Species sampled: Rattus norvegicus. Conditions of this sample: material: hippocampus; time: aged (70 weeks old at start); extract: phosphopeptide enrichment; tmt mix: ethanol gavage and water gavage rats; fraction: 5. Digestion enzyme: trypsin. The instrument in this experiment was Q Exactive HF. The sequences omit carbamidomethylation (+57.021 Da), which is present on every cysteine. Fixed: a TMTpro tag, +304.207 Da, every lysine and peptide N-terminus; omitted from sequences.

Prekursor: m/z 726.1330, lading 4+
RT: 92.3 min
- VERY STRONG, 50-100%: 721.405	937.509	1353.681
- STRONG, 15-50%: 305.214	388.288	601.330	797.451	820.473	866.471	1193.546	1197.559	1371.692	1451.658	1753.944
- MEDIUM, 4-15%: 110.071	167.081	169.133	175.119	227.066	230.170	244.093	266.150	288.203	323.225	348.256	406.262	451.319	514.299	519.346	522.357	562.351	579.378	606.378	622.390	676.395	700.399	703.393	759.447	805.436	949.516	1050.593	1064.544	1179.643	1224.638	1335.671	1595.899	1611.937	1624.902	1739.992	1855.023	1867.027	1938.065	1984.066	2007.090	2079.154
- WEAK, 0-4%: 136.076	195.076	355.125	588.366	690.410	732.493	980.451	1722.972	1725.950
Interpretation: TLSDVEDQKELAS(ph)PVSPELR (confidence 0.99)
Formula: C110[13C]14H208N27[15N]4O45P | Mass error: -0.0 ppm | Cleavages seen: 17 of 19 | Residues the ladder does not order: Q8-K9, P17-E18
Explained peaks:
175.12 → y1
288.20 → y2
514.30 → y4
601.33 → y5
700.40 → y6
797.45 → y7
406.26 → b1
519.35 → b2
606.38 → b3
721.41 → b4
820.47 → b5
949.52 → b6
1064.54 → b7
1624.90 → b9
1753.94 → b10
1867.03 → b11
1938.07 → b12
866.47 → y8-H3PO4
937.51 → y9-H3PO4
1050.59 → y10-H3PO4
1179.64 → y11-H3PO4
1611.94 → y12-H3PO4
1739.99 → y13-H3PO4
1855.02 → y14-H3PO4
1984.07 → y15-H3PO4
588.37 → b3-H2O
703.39 → b4-H2O
2007.09 → b13-H3PO4
1725.95 → a10
244.09 → internal DQ
562.35 → internal KE
676.40 → internal DQK
690.41 → internal QKE
805.44 → internal EDQK
305.21 → intact tag